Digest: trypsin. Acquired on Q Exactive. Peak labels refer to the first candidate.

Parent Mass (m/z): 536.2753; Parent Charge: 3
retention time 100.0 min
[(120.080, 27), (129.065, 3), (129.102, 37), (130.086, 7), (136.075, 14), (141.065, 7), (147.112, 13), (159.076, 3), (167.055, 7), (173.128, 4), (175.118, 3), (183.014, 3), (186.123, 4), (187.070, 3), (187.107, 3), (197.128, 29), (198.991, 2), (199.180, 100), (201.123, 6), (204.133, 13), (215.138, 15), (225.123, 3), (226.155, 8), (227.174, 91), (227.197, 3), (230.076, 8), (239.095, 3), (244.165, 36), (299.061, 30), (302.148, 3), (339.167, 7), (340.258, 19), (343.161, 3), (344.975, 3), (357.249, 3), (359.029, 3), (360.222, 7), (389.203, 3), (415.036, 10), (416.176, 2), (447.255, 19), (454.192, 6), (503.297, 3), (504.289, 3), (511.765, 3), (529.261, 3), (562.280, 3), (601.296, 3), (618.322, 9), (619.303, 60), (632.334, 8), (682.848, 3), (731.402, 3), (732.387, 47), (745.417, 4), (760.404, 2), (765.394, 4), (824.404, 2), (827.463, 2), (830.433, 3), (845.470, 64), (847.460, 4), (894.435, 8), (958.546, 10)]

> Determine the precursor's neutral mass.
Multiplying (m/z − 1.00728) by 3 gives a neutral mass of 1605.804 Da.

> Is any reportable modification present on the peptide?
Yes, report oxidation on M10.

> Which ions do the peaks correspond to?
147.112 is y1 +K | 244.165 is y2 +P | 357.249 is y3 +I | 504.289 is y4 +M(ox) | 618.322 is y5 +N | 765.394 is y6 +F | 894.435 is y7 +E | 511.765 is y8²⁺ +K | 682.848 is y11²⁺ +NDL | 129.102 is y1-H2O | 130.086 is y1-NH3 | 226.155 is y2-H2O | 601.296 is y5-NH3 | 830.433 is y7-CH4SO | 225.123 is b2-H2O | 339.167 is b3-H2O | 454.192 is b4-H2O | 215.138 is a2 | 120.080 is Imm-F

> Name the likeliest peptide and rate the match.
1. ELNDLKEFNM(ox)IPK (almost certain)

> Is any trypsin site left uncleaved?
The sequence shows 1: after K6.